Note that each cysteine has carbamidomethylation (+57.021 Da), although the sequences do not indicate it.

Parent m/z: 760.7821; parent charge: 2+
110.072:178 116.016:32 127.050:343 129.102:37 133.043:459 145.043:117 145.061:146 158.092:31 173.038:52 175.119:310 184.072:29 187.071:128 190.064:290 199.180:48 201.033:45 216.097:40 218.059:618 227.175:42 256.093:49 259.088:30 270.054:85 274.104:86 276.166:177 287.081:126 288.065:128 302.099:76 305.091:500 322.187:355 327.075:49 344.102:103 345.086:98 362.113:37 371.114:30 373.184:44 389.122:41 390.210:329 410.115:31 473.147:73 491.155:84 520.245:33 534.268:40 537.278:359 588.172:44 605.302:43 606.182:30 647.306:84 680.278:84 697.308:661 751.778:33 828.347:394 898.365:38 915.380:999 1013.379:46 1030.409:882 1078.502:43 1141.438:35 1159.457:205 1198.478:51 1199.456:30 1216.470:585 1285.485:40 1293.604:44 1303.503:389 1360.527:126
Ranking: {"CGSGEDSMCFNTR": "confident, 99%"}
Molecular formula: C57H89N19O24S3
Theoretical neutral mass: 1519.5490 Da
Precursor error: +0.4 ppm
Share of listed intensity explained: 83%
Backbone bonds with an ion: 12 of 12
Order not shown by the fragments: none
Annotation: 127.050 -> int. GS-H2O, 133.043 -> a1, 145.061 -> int. GS, 158.092 -> y1-NH3, 175.119 -> y1, 187.071 -> int. GE, 190.064 -> a2, 216.097 -> int. NT, 218.059 -> b2, 256.093 -> int. SGE-H2O, 274.104 -> int. SGE, 276.166 -> y2, 287.081 -> b3-H2O, 302.099 -> int. GED, 305.091 -> b3, 344.102 -> b4-H2O, 362.113 -> b4, 373.184 -> y3-NH3, 390.210 -> y3, 473.147 -> b5-H2O, 491.155 -> b5, 537.278 -> y4, 588.172 -> b6-H2O, 606.182 -> b6, 680.278 -> y5-NH3, 697.308 -> y5, 751.778 -> parent-H2O(2+), 828.347 -> y6, 915.380 -> y7, 1013.379 -> y8-NH3, 1030.409 -> y8, 1141.438 -> y9-H2O, 1159.457 -> y9, 1199.456 -> y10-NH3, 1216.470 -> y10, 1285.485 -> y11-H2O, 1303.503 -> y11, 1360.527 -> y12

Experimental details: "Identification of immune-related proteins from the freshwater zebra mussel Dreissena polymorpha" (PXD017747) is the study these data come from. The sample under study is from Dreissena polymorpha. For digestion, trypsin was used. Acquisition instrument: Q Exactive HF.